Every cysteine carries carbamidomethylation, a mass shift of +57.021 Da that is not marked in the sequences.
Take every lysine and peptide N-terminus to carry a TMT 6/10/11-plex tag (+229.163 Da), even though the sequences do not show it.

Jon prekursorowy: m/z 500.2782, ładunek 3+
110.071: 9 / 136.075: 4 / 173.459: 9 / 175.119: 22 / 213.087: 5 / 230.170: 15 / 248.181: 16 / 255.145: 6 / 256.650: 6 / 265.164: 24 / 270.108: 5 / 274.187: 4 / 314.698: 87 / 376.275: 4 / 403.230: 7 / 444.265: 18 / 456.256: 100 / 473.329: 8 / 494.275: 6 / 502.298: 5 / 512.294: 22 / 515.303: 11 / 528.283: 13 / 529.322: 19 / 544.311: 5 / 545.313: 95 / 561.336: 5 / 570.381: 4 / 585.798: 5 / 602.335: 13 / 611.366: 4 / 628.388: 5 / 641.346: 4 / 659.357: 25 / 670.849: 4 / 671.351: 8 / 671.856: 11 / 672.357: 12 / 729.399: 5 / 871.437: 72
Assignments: y1 175.119, int(PD) 213.087, intact tag 230.170, y4-NH3^2+ 256.650, y4^2+ 265.164, int(GPD) 270.108, y5^2+ 314.698, b2 444.265, precursor-H2O^3+ 494.275, y4-NH3 512.294, b3 515.303, y10^2+ 528.283, y4 529.322, y11^2+ 585.798, b4 602.335, y5-NH3 611.366, y5 628.388, b5-H2O 641.346, b5 659.357, b7 871.437
Best match: VDASGPDVPTRR (99%)
Modified residues: only the fixed ones; Mass error: +1.7 ppm; Share of listed intensity explained: 54%; Backbone bonds with an ion: 8 of 11; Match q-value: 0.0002; From protein: Glypican-2 (GPC2, Q8N158); Position in protein: 458-469; Protein's organism: Homo sapiens; Order taken from the database: P6-D7, P9-R11

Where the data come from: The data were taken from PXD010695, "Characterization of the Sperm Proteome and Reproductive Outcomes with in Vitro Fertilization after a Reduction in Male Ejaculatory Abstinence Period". The origin of the sample is Homo sapiens. The sample: material: sperm from semen; clinical group: normal. Digestion enzyme: trypsin. Fragmentation was carried out by HCD, with Orbitrap Fusion as the instrument.